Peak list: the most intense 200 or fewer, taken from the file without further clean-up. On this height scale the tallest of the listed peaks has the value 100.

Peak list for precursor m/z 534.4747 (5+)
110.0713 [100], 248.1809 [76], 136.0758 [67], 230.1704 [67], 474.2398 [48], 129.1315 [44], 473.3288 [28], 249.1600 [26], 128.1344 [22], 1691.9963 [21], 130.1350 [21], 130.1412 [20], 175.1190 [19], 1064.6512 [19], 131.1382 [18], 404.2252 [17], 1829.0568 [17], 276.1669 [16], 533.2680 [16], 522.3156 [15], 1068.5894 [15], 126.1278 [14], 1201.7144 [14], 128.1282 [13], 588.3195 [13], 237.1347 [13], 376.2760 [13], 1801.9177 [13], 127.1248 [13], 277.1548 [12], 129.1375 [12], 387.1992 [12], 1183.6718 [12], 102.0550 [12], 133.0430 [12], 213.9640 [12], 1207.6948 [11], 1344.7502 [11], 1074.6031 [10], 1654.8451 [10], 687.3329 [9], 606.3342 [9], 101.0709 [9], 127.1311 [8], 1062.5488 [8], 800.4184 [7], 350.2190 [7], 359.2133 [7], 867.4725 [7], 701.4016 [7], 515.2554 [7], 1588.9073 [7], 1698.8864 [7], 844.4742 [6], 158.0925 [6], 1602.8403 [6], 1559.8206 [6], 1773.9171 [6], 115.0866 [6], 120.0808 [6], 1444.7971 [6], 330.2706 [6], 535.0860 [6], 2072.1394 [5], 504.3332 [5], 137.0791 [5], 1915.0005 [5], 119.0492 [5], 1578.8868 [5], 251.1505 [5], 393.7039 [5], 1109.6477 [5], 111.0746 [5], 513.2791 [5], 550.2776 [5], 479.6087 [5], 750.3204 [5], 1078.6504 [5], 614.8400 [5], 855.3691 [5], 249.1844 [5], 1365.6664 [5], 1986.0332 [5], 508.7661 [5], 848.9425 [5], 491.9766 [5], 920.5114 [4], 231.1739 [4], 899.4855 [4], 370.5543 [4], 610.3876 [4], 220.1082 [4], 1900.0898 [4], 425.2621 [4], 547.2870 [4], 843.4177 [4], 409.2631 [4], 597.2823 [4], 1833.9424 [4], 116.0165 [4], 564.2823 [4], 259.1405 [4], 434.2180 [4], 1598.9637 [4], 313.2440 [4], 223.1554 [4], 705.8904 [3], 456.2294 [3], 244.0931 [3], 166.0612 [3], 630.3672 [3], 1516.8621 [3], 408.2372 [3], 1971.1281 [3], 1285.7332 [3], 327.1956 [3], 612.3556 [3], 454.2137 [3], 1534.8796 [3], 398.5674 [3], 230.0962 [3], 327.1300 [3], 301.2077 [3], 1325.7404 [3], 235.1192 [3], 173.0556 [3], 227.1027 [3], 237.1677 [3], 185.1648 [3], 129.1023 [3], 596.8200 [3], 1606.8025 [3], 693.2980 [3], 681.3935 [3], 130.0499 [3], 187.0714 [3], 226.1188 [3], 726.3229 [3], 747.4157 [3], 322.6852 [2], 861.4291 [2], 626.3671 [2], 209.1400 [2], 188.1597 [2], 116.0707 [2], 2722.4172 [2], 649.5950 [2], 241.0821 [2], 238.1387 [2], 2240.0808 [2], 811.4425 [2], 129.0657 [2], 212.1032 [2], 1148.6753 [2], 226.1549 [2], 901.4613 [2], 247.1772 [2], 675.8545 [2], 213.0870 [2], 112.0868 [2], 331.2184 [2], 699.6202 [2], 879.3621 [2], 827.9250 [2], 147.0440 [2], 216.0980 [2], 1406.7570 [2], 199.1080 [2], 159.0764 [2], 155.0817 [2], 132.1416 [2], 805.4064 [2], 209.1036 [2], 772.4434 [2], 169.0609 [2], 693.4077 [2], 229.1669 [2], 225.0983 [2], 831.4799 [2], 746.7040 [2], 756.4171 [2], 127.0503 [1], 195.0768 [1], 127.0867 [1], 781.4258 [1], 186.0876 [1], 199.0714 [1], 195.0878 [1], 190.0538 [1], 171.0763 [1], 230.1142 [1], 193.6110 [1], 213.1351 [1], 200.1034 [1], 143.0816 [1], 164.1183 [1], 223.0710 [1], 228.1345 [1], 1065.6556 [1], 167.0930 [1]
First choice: YIVHLGQHNLQK[TMT6plex]EEGC[Carbamidomethyl]EQTR
P(correct): 0.90
Mods: a TMT 6/10/11-plex tag on K12 and carbamidomethylation on C16
Molecular formula: C111[13C]4H183N34[15N]O36S
Explained intensity: 43%
Backbone bonds with an ion: 13 of 19
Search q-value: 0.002
Protein match: Kallikrein-11 (KLK11, Q9UBX7)
Residues: 100-119
Residues the ladder does not order: Y1-I2, V3-H4, G6-Q7, H8-N9, K12-E13, C16-E17
Fragment matches: 101.0709: imm. Q | 102.0550: imm. E | 110.0713: imm. H | 111.0746: imm. H M+1 | 112.0868: imm. R-NH3 | 126.1278: reporter | 127.1248: reporter | 127.1311: reporter | 128.1282: reporter | 128.1344: reporter | 129.1315: reporter | 129.1375: reporter | 130.1350: reporter | 130.1412: reporter | 131.1382: reporter | 132.1416: reporter M+1 | 133.0430: imm. C(cam) | 136.0758: imm. Y | 137.0791: imm. Y M+1 | 158.0925: y1-NH3 | 175.1190: y1 | 193.6110: y3-H2O++ | 230.1704: cleaved tag | 231.1739: cleaved tag M+1 | 249.1600: a2 | 276.1669: y2 | 277.1548: b2 | 350.2190: int IVH | 387.1992: y3-NH3 | 404.2252: y3 | 513.2791: b4 | 515.2554: y4-H2O | 588.3195: b10++ | 626.3671: b5 | 693.2980: y5 | 750.3204: y6 | 811.4425: b7 | 879.3621: y7 | 1062.5488: b9 | 1365.6664: y9 | 1606.8025: y11

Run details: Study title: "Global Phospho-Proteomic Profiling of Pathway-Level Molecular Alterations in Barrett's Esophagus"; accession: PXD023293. Organism: Homo sapiens. The sample: material: esophageal biopsy; multiplexed: Barrett's esophagus, paired adjacent normal and non-Barrett's control biopsies. Proteolytic enzyme: trypsin. Mass spectrometer used: Q Exactive HF-X. The peak lists were processed by MaxQuant, which moves fragments of known charge to their 1+ m/z.